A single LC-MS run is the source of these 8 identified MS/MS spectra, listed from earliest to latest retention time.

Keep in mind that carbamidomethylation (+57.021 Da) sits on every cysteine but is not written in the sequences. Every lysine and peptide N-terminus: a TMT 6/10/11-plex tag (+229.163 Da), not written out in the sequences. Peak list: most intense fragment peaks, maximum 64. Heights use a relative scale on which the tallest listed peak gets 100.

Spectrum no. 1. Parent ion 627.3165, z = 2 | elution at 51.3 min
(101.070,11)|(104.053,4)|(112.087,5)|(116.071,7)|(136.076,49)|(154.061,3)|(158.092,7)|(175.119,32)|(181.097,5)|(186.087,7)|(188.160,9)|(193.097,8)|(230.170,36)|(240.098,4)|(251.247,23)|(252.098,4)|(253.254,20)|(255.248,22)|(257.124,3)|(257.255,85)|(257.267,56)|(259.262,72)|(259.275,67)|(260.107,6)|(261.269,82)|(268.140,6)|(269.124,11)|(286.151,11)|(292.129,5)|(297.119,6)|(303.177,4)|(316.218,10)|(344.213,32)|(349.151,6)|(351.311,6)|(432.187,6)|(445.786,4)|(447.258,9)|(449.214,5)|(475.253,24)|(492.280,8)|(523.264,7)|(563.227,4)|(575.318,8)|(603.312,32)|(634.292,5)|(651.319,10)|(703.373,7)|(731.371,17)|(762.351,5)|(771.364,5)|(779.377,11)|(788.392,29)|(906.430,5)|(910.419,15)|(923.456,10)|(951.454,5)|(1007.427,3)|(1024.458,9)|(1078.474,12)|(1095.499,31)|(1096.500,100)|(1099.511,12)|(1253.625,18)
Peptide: NMQQGYQR
Assignment confidence: secure
Could also be: none
Modified residues: only the fixed ones | Calculated mass: 1252.6185 Da | Backbone bonds with an ion: 7 of 7 | Residues the ladder does not order: none
Peaks accounted for: 175.119 (y1); 303.177 (y2); 523.264 (y4); 651.319 (y5); 779.377 (y6); 910.419 (y7); 344.213 (b1); 475.253 (b2); 603.312 (b3); 731.371 (b4); 788.392 (b5); 951.454 (b6); 158.092 (y1-NH3); 286.151 (y2-NH3); 449.214 (y3-NH3); 634.292 (y5-NH3); 762.351 (y6-NH3); 771.364 (b5-NH3); 316.218 (a1); 447.258 (a2); 575.318 (a3); 703.373 (a4); 923.456 (a6); 1253.625 (parent); 349.151 (internal QGY); 101.070 (imm(Q)); 104.053 (imm(M)); 112.087 (imm(R-NH3)); 136.076 (imm(Y)); 230.170 (intact tag)

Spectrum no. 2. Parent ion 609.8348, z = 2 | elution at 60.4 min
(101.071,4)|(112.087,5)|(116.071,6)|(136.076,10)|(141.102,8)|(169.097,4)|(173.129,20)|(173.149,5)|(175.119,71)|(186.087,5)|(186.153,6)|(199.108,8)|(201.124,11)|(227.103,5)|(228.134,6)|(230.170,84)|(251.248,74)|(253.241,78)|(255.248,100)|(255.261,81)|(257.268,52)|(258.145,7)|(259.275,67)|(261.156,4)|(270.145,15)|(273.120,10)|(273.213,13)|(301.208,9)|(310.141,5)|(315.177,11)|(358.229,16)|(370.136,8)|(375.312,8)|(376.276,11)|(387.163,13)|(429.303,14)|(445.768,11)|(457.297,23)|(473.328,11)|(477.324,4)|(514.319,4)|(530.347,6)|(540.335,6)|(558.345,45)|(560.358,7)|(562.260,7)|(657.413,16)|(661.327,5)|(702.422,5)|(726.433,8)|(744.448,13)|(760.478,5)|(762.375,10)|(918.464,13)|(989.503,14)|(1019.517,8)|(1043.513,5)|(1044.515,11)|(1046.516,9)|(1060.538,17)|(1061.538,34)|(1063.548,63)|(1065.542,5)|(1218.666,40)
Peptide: AGVTVSANDR
Assignment confidence: secure
Could also be: none
Modified residues: only the fixed ones | Calculated mass: 1217.6567 Da | Backbone bonds with an ion: 7 of 9 | Residues the ladder does not order: A7-D9
Peaks accounted for: 175.119 (y1); 562.260 (y5); 661.327 (y6); 762.375 (y7); 918.464 (y9); 301.208 (b1); 358.229 (b2); 457.297 (b3); 558.345 (b4); 657.413 (b5); 744.448 (b6); 273.120 (y2-NH3); 387.163 (y3-NH3); 540.335 (b4-H2O); 726.433 (b6-H2O); 273.213 (a1); 429.303 (a3); 530.347 (a4); 1218.666 (parent); 258.145 (internal GVT); 112.087 (imm(R-NH3)); 230.170 (intact tag)

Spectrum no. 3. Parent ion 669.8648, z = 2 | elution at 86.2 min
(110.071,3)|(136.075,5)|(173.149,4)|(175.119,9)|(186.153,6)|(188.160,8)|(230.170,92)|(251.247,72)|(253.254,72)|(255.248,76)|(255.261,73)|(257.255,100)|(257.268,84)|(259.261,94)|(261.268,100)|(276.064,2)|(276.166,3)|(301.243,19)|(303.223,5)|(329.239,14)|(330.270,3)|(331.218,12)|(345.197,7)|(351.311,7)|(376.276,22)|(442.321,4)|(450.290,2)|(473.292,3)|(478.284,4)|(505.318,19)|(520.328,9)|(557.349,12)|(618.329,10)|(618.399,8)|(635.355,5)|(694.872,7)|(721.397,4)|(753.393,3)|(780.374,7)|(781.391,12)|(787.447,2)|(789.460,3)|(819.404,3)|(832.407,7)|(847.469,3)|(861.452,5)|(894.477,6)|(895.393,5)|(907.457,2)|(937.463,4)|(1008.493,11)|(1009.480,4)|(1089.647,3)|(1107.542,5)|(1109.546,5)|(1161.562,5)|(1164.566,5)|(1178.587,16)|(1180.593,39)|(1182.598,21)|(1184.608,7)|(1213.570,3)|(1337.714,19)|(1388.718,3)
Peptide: TASEYLVGNR
Assignment confidence: probable
Could also be: none
Modified residues: only the fixed ones | Calculated mass: 1337.7142 Da | Backbone bonds with an ion: 6 of 9 | Residues the ladder does not order: S3-E4, V7-N9
Peaks accounted for: 175.119 (y1); 721.397 (y6); 937.463 (y8); 331.218 (b1); 618.329 (b4); 781.391 (b5); 894.477 (b6); 303.223 (a1); 753.393 (a5); 136.075 (imm(Y)); 230.170 (intact tag)

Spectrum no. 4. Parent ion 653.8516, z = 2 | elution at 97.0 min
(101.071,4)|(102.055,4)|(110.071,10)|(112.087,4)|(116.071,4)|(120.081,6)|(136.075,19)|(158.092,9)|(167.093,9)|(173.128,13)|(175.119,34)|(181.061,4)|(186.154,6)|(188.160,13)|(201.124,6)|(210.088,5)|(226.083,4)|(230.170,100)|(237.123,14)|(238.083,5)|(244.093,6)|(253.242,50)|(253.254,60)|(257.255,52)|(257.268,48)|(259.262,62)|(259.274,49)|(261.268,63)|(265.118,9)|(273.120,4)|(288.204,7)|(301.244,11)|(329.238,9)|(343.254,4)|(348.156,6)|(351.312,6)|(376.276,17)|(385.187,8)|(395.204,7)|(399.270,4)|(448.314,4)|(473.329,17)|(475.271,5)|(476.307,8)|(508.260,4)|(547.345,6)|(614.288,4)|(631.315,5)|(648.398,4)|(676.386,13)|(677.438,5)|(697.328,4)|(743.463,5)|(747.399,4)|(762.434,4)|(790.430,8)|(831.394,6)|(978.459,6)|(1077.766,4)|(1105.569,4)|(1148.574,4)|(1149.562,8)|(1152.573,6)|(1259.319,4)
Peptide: VFAENLNDR
Assignment confidence: probable
Could also be: none
Modified residues: only the fixed ones | Calculated mass: 1305.6880 Da | Backbone bonds with an ion: 6 of 8 | Residues the ladder does not order: L6-D8
Peaks accounted for: 175.119 (y1); 631.315 (y5); 831.394 (y7); 978.459 (y8); 329.238 (b1); 476.307 (b2); 547.345 (b3); 676.386 (b4); 790.430 (b5); 158.092 (y1-NH3); 273.120 (y2-NH3); 614.288 (y5-NH3); 301.244 (a1); 448.314 (a2); 762.434 (a5); 102.055 (imm(E)); 112.087 (imm(R-NH3)); 120.081 (imm(F)); 230.170 (intact tag)

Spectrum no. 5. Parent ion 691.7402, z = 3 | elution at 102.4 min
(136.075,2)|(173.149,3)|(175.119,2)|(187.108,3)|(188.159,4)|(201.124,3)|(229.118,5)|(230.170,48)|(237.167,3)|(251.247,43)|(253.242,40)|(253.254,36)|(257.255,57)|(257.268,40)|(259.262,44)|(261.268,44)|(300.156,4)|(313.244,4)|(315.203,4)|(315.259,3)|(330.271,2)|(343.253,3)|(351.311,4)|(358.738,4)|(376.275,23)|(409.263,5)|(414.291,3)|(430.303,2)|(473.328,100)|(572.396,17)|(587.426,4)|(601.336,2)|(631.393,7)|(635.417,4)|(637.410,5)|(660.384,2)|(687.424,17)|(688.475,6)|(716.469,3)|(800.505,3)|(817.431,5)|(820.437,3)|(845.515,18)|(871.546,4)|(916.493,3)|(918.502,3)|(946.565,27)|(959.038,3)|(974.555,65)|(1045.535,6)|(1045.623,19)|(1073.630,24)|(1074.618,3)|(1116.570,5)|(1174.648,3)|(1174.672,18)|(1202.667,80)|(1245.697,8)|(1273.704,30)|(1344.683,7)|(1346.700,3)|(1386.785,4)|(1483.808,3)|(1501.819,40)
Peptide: KEEEVEAIDVPK
Assignment confidence: secure
Could also be: none
Modified residues: only the fixed ones | Calculated mass: 2072.1974 Da | Backbone bonds with an ion: 11 of 11 | Residues the ladder does not order: none
Peaks accounted for: 376.275 (y1); 473.328 (y2); 237.167 (y2++); 572.396 (y3); 687.424 (y4); 800.505 (y5); 871.546 (y6); 587.426 (b1); 716.469 (b2); 358.738 (b2++); 845.515 (b3); 974.555 (b4); 1073.630 (b5); 1202.667 (b6); 1273.704 (b7); 1386.785 (b8); 1501.819 (b9); 1483.808 (b9-H2O); 688.475 (a2); 946.565 (a4); 1045.623 (a5); 1174.672 (a6); 201.124 (internal EV-CO); 229.118 (internal EV); 300.156 (internal VEA); 230.170 (intact tag)

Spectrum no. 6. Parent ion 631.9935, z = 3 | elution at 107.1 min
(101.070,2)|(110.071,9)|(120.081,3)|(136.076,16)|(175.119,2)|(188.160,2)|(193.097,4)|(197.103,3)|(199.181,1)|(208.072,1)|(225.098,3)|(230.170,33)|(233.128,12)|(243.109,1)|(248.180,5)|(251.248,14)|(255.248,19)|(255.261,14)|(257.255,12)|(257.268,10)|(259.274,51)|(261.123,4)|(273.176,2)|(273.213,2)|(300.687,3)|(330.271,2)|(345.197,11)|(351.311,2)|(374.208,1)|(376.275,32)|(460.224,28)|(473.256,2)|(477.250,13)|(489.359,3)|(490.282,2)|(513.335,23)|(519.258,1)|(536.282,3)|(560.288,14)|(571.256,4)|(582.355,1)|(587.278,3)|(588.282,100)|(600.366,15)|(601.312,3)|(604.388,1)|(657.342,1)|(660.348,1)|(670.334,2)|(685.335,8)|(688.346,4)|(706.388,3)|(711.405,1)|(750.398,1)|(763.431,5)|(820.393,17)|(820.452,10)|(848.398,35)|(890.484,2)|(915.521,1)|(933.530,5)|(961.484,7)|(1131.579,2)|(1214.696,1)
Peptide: NEQSPQFQGLPYTR
Assignment confidence: probable
Could also be: none
Modified residues: only the fixed ones | Calculated mass: 1892.9584 Da | Backbone bonds with an ion: 6 of 13 | Residues the ladder does not order: N1-E2, P5-Q8, G9-L10, P11-T13
Peaks accounted for: 175.119 (y1); 536.282 (y4); 706.388 (y6); 473.256 (b2); 601.312 (b3); 688.346 (b4); 519.258 (y4-NH3); 670.334 (b4-H2O); 660.348 (a4); 101.070 (imm(Q)); 120.081 (imm(F)); 136.076 (imm(Y)); 230.170 (intact tag)

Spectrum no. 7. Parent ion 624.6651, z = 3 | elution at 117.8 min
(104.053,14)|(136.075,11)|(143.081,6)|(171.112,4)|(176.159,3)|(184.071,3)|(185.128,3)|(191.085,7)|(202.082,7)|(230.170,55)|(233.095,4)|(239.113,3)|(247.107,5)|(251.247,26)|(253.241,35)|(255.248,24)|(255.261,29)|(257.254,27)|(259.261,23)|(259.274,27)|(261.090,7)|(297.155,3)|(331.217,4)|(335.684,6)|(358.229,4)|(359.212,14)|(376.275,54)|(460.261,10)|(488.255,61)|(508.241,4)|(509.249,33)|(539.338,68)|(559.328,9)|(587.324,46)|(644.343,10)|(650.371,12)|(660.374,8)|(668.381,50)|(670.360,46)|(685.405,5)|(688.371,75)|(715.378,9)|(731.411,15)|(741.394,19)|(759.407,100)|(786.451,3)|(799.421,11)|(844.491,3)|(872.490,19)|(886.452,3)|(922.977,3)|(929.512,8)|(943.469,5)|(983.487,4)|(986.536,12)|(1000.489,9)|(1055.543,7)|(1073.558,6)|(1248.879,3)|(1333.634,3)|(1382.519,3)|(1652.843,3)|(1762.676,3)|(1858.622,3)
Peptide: EEVTALGGSMEYK
Assignment confidence: secure
Could also be: none
Modified residues: only the fixed ones | Calculated mass: 1870.9752 Da | Backbone bonds with an ion: 12 of 12 | Residues the ladder does not order: none
Peaks accounted for: 376.275 (y1); 539.338 (y2); 668.381 (y3); 799.421 (y4); 886.452 (y5); 943.469 (y6); 1000.489 (y7); 359.212 (b1); 488.255 (b2); 587.324 (b3); 688.371 (b4); 759.407 (b5); 872.490 (b6); 929.512 (b7); 986.536 (b8); 1073.558 (b9); 650.371 (y3-H2O); 670.360 (b4-H2O); 741.394 (b5-H2O); 331.217 (a1); 460.261 (a2); 559.328 (a3); 660.374 (a4); 731.411 (a5); 844.491 (a6); 171.112 (internal LG); 184.071 (internal GGS-H2O); 185.128 (internal AL); 202.082 (internal GGS); 233.095 (internal ME-CO); 261.090 (internal ME); 104.053 (imm(M)); 136.075 (imm(Y)); 230.170 (intact tag)

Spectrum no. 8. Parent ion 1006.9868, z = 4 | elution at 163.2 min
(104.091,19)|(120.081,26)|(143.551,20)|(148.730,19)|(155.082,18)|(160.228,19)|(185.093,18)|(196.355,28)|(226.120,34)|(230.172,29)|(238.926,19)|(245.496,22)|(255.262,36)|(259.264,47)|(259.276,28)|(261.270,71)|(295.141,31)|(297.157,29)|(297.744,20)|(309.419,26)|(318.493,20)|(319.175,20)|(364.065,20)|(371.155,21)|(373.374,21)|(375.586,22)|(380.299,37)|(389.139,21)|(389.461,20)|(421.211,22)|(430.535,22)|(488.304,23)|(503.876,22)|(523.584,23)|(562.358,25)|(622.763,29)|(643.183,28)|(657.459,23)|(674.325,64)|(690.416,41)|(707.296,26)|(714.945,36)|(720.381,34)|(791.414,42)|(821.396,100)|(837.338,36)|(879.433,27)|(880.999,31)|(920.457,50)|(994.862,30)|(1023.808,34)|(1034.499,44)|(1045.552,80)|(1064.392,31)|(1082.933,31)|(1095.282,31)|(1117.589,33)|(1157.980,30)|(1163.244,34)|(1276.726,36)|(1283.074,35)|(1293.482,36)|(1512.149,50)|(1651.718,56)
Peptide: EEADFVNFMNDPQNPGAAPSQPPPEAPEEQWK
Assignment confidence: probable
Could also be: none
Modified residues: only the fixed ones | Calculated mass: 4023.8991 Da | Backbone bonds with an ion: 8 of 31 | Residues the ladder does not order: E1-D4, F8-P22, P23-A26, P27-E29, W31-K32
Peaks accounted for: 562.358 (y2); 690.416 (y3); 1045.552 (y6); 720.381 (y10++); 674.325 (b4); 821.396 (b5); 920.457 (b6); 1034.499 (b7); 226.120 (internal PGA); 297.157 (internal PGAA); 421.211 (internal PPPE); 120.081 (imm(F)); 230.172 (intact tag)

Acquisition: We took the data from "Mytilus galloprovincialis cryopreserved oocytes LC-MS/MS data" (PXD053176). The analysed material came from Mytilus galloprovincialis. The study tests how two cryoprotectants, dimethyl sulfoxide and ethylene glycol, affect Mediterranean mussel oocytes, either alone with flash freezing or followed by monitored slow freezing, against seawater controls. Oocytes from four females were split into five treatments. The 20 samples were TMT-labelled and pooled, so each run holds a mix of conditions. Experimental condition: material: oocytes; multiplexed conditions: seawater control, DMSO 1.5 M, ethylene glycol 1.5 M, each cryoprotectant with flash freezing or monitored slow freezing; fraction: 3. Enzyme used for proteolysis: trypsin. Run on LTQ Orbitrap Elite.